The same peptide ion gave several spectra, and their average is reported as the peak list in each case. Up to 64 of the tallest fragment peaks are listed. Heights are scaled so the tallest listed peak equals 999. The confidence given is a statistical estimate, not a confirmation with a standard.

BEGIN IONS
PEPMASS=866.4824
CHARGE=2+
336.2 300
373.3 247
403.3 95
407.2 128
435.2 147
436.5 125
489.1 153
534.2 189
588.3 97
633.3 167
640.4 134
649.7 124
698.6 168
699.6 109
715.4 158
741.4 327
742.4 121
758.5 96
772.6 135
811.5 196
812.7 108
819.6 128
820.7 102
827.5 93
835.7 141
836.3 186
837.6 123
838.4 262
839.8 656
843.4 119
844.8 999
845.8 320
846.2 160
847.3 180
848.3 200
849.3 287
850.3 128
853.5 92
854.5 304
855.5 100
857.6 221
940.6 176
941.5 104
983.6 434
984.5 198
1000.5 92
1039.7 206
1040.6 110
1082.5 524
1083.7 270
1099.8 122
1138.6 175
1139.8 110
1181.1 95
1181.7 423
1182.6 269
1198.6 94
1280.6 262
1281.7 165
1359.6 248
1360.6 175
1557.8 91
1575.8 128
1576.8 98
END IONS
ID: MGFVVVVELTQRPTR
How sure: 99%
Calculated mass: 1730.9502 Da
Intensity explained: 41%
Bonds covered: 10 of 14
Source protein: Ribonuclease R (rnr, P21499)
Protein positions: 188-202
Interpreted peaks: 336.2 [b3] | 373.3 [y3] | 407.2 [a4] | 435.2 [b4] | 436.5 [y7^2+] | 534.2 [b5] | 633.3 [b6] | 640.4 [y5-NH3 or y11-H2O^2+] | 649.7 [y11^2+] | 741.4 [y6-NH3] | 742.4 [y6-NH3 isotope] | 758.5 [y6] | 772.6 [y13^2+] | 843.4 [b8-H2O] | 853.5 [y7-H2O] | 854.5 [y7-NH3] | 855.5 [y7-NH3 isotope] | 857.6 [parent-H2O^2+] | 983.6 [y8-NH3] | 984.5 [y8-NH3 isotope] | 1000.5 [y8] | 1099.8 [y9] | 1181.7 [y10-NH3] | 1182.6 [y10-NH3 isotope] | 1198.6 [y10] | 1359.6 [b12] | 1360.6 [b12 isotope] | 1557.8 [b14]

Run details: Species of origin: Escherichia coli. Fragmentation method: CID. Expect fragment mass errors of up to 0.5 m/z.